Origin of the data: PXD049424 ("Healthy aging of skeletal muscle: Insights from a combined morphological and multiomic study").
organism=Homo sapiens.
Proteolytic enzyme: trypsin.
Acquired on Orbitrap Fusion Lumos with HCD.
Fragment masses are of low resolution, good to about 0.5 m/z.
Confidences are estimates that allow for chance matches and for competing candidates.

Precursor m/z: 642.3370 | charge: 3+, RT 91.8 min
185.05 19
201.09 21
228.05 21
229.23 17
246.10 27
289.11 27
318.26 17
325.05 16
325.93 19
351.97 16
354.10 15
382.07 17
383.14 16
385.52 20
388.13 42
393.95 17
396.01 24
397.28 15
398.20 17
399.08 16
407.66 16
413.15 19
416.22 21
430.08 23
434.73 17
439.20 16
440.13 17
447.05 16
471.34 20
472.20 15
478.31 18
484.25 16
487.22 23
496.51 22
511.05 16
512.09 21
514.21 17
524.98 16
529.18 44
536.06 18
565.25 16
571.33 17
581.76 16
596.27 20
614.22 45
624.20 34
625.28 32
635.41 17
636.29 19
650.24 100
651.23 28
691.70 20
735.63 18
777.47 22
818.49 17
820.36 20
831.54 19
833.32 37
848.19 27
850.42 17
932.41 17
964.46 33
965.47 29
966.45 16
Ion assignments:
- y6, 650.24
- b10-18^2, 529.18
- y4, 388.13
- y9, 964.46
- y6 13C, 651.23
- y3, 289.11
- a2, 246.10
- y5, 487.22
- a8, 820.36
- precursor-18^3, 636.29
- y8, 850.42
- b11^2, 581.76
Leading candidate: C(+57.02)LFGLGEALNSIYVVGGR
Confidence in the match: confident
Calculated mass: 1923.9877 Da | Intensity explained: 28% | Protein: Kelch-like protein 40 (KLHL40, Q2TBA0) | Residues: 403-420 | Observed mass: 1923.989 Da